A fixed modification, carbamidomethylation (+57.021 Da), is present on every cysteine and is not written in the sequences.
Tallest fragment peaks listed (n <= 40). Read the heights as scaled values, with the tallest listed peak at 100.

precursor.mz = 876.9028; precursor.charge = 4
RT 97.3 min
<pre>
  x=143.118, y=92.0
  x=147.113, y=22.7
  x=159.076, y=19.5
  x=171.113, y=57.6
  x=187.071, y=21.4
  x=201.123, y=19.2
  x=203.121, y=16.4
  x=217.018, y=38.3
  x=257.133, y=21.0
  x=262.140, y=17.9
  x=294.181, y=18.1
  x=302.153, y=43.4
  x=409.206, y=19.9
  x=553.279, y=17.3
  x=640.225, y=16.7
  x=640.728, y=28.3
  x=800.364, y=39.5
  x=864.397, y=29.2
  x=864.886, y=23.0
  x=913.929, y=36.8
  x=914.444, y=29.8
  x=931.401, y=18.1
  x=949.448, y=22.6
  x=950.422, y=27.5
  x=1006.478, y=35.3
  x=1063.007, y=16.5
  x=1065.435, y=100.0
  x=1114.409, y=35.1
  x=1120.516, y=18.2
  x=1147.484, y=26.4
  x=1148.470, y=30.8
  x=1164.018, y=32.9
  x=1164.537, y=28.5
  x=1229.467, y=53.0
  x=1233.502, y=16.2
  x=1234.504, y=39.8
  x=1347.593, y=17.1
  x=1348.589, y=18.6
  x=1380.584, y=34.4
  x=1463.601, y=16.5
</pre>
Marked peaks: y(1) +K = 147.113, y(2) +F = 294.181, y(4) +MQ = 553.279, y(12)²⁺ = 800.364, y(13)²⁺ +Q = 864.397, y(14)²⁺ +V = 913.929, y(15)²⁺ +A = 949.448, y(16)²⁺ +N = 1006.478, y(17)²⁺ +L = 1063.007, y(18)²⁺ +D = 1120.516, b(2) +DA = 187.071, b(9) = 1065.435, b(12) +LSD = 1380.584, a(2) = 159.076
Leading candidate: DALKDEYDDLSDLNAVQMESVREWEMQFK
Certainty: 90%
Modified residues: none
Elemental formula: C151H230N38O54S2
Calculated mass: 3503.5861 Da
Error: -1.1 ppm
Matched intensity: 36%
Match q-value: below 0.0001
From protein: Membrane-associated progesterone receptor component 1 (PGRMC2, F6QJJ8)
Location: 187-215
Protein's organism: Bos taurus
Residues the ladder does not order: D1-A2, L3-D9, L10-S11, M18-E25, M26-Q27

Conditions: Derived from Bos taurus. Protein cleavage by trypsin. Mass spectrometer: Q Exactive HF. Fragmentation method: HCD.